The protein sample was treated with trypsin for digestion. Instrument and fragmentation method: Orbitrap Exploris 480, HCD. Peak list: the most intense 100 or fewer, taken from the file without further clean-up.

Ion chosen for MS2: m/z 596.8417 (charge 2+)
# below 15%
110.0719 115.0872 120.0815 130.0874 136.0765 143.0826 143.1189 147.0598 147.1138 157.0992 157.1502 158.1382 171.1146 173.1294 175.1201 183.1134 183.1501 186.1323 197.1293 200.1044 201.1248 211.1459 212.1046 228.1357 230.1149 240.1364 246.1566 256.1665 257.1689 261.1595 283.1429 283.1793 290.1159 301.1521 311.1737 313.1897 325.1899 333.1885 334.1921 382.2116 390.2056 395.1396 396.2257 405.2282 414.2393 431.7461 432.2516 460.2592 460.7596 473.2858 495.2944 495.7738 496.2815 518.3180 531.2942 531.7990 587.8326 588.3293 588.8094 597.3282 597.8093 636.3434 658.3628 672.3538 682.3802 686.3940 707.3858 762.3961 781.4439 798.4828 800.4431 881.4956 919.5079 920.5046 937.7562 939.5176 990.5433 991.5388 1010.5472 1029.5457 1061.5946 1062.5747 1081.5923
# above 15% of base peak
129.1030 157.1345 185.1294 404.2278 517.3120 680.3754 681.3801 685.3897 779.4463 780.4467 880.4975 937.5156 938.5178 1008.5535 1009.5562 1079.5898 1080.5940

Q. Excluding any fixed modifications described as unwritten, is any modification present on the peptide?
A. No.

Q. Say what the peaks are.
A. y1 at 175.12; y2 at 246.16; y3 at 333.19; y4 at 404.23; y5 at 517.31; y6 at 680.38; y7 at 779.45; y8 at 880.50; y9 at 937.52; y10 at 1008.55; y11 at 1079.59; b2 at 185.13; b3 at 256.17; b4 at 313.19; b5 at 414.24; y8-H2O++ at 431.75; y9-H2O at 919.51; y9-H2O++ at 460.26; y10-H2O at 990.54; y10-H2O++ at 495.77; y11-H2O++ at 531.29; b5-H2O at 396.23; b6-H2O at 495.29; b7-H2O at 658.36; a2 at 157.13; precursor-H2O++ at 587.83; precursor-NH3++ at 588.33; AA-CO internal at 115.09; AA internal at 143.08; TV-CO internal at 173.13; TV-H2O internal at 183.11; AAG internal at 200.10; TV internal at 201.12; AGT-H2O internal at 212.10; AGT internal at 230.11; AAGT internal at 301.15; imm(Y) at 136.08; a2 iso1 at 158.14; b2 iso1 at 186.13; b3 iso1 at 257.17; y3 iso1 at 334.19; y4 iso1 at 405.23; y8-H2O++ iso1 at 432.25; y9-H2O++ iso1 at 460.76; y5 iso1 at 518.32; y11-H2O++ iso1 at 531.80; y6 iso1 at 681.38; y6 iso2 at 682.38; y7 iso1 at 780.45; y7 iso2 at 781.44; y8 iso1 at 881.50; y9-H2O iso1 at 920.50; y9 iso1 at 938.52; y9 iso2 at 939.52; y10-H2O iso1 at 991.54; y10 iso1 at 1009.56; y11 iso1 at 1080.59; y11 iso2 at 1081.59

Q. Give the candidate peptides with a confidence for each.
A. LAAGTVYLASAR
Confidence: very strong, 99%

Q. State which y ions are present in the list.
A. y1, y2, y3, y4, y5, y6, y7, y8, y9, y10 and y11.

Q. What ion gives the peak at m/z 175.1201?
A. The m/z 175.1201 peak is y1, meaning the last residue (R), charge 1+.

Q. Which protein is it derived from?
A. histidine kinase (C3Y92_04730, A0A4P6HJF2, Solidesulfovibrio carbinolicus), residues 77 to 88.